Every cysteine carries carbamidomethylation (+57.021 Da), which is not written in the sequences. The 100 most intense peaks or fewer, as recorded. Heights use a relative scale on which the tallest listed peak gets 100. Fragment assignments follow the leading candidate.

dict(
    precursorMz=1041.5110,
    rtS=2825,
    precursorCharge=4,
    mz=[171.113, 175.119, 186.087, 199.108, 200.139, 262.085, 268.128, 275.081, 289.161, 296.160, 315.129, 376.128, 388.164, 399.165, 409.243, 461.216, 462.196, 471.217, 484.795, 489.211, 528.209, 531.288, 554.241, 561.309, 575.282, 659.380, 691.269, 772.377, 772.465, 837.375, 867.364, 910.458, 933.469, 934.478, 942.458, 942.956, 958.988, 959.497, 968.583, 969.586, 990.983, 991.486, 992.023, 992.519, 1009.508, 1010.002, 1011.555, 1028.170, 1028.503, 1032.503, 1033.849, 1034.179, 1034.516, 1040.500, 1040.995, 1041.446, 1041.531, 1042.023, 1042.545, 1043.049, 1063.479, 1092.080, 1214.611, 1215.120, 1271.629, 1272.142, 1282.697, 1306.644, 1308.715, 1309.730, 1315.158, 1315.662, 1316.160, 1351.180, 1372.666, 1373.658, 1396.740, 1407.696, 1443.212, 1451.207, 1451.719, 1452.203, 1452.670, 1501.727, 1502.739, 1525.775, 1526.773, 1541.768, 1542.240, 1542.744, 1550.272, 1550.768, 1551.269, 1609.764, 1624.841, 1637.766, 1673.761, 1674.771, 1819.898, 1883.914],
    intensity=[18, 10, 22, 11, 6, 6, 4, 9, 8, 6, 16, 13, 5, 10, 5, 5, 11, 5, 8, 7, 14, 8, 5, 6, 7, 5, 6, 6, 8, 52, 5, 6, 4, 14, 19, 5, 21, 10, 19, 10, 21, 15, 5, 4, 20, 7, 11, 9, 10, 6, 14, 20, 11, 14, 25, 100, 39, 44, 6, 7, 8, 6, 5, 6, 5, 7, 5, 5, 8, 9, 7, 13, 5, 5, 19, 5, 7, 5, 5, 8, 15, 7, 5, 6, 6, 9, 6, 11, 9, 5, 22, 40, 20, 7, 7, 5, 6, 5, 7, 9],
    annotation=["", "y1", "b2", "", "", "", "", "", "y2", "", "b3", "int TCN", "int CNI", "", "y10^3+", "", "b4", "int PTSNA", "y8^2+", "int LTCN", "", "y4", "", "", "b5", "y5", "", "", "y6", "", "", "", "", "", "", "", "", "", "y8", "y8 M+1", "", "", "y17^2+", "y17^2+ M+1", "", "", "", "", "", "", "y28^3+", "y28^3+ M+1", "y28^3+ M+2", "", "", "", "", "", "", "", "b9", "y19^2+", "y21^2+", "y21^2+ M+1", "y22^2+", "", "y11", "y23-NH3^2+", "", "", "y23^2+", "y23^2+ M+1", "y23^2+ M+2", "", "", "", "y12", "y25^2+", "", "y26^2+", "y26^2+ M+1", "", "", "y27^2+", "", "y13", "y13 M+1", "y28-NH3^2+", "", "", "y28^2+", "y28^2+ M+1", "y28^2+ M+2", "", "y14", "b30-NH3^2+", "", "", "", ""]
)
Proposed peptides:
* NAEFLTCNIPTSNASNNMVTTEKVENGQEPVIKLENR selected as M+1 - probable
Formula: C174H285N51O63S2; Calculated monoisotopic mass: 4161.0107 Da; Bonds covered: 24 of 36; Residues the ladder does not order: N1-A2, T6-I9, N13-A14, N17-M18, V19-T20, T21-K23, Q28-E29, P30-V31, L34-E35

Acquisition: This one is from Homo sapiens. The sample: clinical group: histologically normal; time: fetal; material: testis; extract: basic reversed-phase peptide fractionation; method: basic reversed-phase fractionation, LTQ Orbitrap Elite; fraction: 06. The peptides result from digestion with trypsin. Ion dissociation was performed by HCD.